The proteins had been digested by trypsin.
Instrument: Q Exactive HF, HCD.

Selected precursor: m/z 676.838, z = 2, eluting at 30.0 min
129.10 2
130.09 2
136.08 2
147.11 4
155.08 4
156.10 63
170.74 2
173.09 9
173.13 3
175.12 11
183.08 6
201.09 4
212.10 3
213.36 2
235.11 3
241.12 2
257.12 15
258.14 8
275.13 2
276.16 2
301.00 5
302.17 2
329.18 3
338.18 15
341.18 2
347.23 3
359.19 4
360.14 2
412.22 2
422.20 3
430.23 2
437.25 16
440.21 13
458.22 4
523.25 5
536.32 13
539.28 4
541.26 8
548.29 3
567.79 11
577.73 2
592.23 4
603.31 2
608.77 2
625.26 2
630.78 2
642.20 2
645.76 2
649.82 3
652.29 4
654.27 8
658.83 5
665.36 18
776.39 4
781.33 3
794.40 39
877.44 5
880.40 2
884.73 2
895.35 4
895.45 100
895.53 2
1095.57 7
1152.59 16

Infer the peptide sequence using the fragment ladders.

For the precursor at m/z 676.838 in charge state 2+, the neutral mass is 1351.661 Da.

y ions, from the C-terminus, starting at water plus a proton (19.018):
y1 175.12: +156.10 = R
y2 338.18: +163.06 = Y
y3 437.25: +99.07 = V
y4 536.32: +99.07 = V
y5 665.36: +129.04 = E
y6 794.40: +129.04 = E
y7 895.45: +101.05 = T
y? 1095.57: +200.12 = a gap (could be L/I + S, or T + V, in either order)
y? 1152.59: +57.02 = G
Last y -> MH+ (whole peptide): 200.08 = a gap (could be A + E, or C + P, in either order)

The b series is read from the N-terminus and starts from a proton (1.007):
b2 201.09: +200.08 = a gap (could be A + E, in either order)
b4 458.22: +257.13 = a gap (could be A + W, or E + K, or R + T, in either order)

Together the steps give {200.08}G{200.12}TEEVVYR, with each open stretch written as its mass.

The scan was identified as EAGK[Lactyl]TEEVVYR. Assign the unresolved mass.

200.08: EA, 200.080 by calculation
200.12: K[Lactyl], 200.116 by calculation
Whole peptide: calculated 1351.662 Da, measured 1351.661.

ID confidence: 90%
Fragment ions: 175.12: y1, 338.18: y2, 437.25: y3, 536.32: y4, 665.36: y5, 794.40: y6, 895.45: y7, 1095.57: y8, 548.29: y8++, 1152.59: y9, 201.09: b2, 458.22: b4, 776.39: y6-H2O, 877.44: y7-H2O, 539.28: y8-H2O++, 567.79: y9-H2O++, 603.31: y10-H2O++, 183.08: b2-H2O, 440.21: b4-H2O, 541.26: b5-H2O, 173.09: a2, 430.23: a4, 258.14: int(GK[Lactyl]), 302.17: int(K[Lactyl]T), 329.18: int(AGK[Lactyl]), 341.18: int(GK[Lactyl]T-H2O), 359.19: int(GK[Lactyl]T), 360.14: int(TEE), 136.08: imm Y